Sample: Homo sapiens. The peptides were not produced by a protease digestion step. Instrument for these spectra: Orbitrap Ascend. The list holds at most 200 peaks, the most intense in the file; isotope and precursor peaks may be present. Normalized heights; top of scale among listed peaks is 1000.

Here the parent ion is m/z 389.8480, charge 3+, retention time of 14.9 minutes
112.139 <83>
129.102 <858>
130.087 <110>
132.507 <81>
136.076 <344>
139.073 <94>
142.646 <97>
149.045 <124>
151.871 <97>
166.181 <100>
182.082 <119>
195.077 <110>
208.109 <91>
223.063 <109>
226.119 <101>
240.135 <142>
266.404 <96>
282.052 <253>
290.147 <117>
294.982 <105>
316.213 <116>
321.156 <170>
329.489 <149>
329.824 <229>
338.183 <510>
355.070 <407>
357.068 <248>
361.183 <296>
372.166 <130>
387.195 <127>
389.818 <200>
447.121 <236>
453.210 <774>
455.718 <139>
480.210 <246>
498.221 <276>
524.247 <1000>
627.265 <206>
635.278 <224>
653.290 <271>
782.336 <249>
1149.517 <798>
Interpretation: QEKEEADRY (confidence 0.99)
Calculated monoisotopic mass: 1166.5204 Da
Mass error: +1.5 ppm
Bond coverage: 7 of 8
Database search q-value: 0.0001
Protein match: Structural maintenance of chromosomes protein 1A (SMC1A, Q14683)
Residues: 201-209
Protein's organism: Homo sapiens
Residues whose order the peaks leave open: Q1-E2
Identified fragments: 136.08 -> Y immonium | 182.08 -> y1 | 321.16 -> y2-NH3 | 338.18 -> y2 | 453.21 -> y3 | 455.72 -> y7²⁺ | 498.22 -> b4-NH3 | 524.25 -> y4 | 627.27 -> b5-NH3 | 635.28 -> y5-H2O | 653.29 -> y5 | 782.34 -> y6